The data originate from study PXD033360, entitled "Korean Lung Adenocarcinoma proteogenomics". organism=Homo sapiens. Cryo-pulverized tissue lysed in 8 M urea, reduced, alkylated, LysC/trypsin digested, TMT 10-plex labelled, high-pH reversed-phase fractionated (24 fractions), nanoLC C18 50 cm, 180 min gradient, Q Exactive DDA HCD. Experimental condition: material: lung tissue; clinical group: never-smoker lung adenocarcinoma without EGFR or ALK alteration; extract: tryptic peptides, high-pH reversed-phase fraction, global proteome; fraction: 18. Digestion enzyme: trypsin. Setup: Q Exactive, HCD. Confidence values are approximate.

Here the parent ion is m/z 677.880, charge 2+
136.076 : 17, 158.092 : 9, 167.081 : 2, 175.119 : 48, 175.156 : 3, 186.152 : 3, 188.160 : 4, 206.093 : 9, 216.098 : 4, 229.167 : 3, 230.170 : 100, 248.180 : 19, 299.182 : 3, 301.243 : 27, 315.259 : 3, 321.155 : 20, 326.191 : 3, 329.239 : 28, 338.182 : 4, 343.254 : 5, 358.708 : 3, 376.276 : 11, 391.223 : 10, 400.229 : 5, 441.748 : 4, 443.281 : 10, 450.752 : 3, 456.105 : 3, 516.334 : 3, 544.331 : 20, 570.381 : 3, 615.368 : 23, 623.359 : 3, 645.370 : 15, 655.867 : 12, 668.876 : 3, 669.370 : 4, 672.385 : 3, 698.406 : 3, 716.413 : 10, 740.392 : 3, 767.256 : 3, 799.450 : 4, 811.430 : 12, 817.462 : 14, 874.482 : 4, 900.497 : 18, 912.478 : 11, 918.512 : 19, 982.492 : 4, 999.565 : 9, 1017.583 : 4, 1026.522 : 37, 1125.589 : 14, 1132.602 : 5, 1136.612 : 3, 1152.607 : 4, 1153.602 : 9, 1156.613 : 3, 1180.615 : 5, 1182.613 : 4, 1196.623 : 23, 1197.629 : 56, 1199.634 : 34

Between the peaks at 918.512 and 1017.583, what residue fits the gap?
A difference of 99.071 is observed; it matches valine (V), residue mass 99.068.

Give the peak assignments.
175.119 (y1); 338.182 (y2); 740.392 (y6); 811.430 (y7); 912.478 (y8); 1026.522 (y9); 329.239 (b1); 443.281 (b2); 544.331 (b3); 615.368 (b4); 716.413 (b5); 817.462 (b6); 918.512 (b7); 1017.583 (b8); 158.092 (y1-NH3); 321.155 (y2-NH3); 698.406 (b5-H2O); 799.450 (b6-H2O); 900.497 (b7-H2O); 999.565 (b8-H2O); 301.243 (a1); 516.334 (a3); 668.876 (precursor-H2O²⁺); 669.370 (precursor-NH3²⁺); 216.098 (int. NT); 136.076 (immonium Y); 230.170 (tag ion)

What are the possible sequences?
[TMT6plex]-VNTATTTVYR (near certain)

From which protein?
Threonine--tRNA ligase 2, cytoplasmic (TARS3, A2RTX5), residues 323 to 332.